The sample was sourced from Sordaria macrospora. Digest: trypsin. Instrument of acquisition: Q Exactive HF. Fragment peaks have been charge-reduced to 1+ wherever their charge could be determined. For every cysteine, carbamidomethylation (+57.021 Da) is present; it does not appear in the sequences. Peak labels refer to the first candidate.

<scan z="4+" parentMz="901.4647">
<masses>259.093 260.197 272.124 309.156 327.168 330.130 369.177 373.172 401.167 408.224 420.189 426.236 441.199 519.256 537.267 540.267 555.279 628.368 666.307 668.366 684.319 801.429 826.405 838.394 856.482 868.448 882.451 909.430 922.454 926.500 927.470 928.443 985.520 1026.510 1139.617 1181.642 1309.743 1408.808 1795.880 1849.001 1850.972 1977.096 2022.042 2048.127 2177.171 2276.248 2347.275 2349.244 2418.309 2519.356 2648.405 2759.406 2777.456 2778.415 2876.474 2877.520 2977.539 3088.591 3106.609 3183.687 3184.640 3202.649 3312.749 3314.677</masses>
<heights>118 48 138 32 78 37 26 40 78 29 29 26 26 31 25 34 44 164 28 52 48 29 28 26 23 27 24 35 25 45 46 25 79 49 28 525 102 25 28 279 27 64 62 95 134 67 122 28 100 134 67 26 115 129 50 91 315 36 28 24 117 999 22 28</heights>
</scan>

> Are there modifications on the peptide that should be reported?
Nope.

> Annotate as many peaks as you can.
260.20	y2 +LK
628.37	y6
856.48	y8 +EV
985.52	y9 +E
1181.64	y11 +PV
1309.74	y12 +K
1408.81	y13 +V
1849.00	y17
1977.10	y18 +K
2048.13	y19 +A
2177.17	y20 +E
2276.25	y21 +V
2347.28	y22 +A
2418.31	y23 +A
2519.36	y24 +T
2648.41	y25 +E
2777.46	y26 +E
926.50	y26^3+
2977.54	y28 +TV
3202.65	y30 +PQ
272.12	b3 +AAE
401.17	b4 +E
826.41	b8
2759.41	y26-H2O
3088.59	y29-NH3
3184.64	y30-H2O
3314.68	y31-NH3
373.17	a4
259.09	internal EE
309.16	internal PQT-H2O
327.17	internal PQT
330.13	internal AEE
369.18	internal PAAE
426.24	internal PQTV
441.20	internal PVDE
540.27	internal PVDEV
555.28	internal PQTVE
668.37	internal PVDEVK
684.32	internal PQTVEE

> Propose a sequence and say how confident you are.
AAEEPQTVEETAAVEAKPVDEVKPVEEVPAAELK, 99%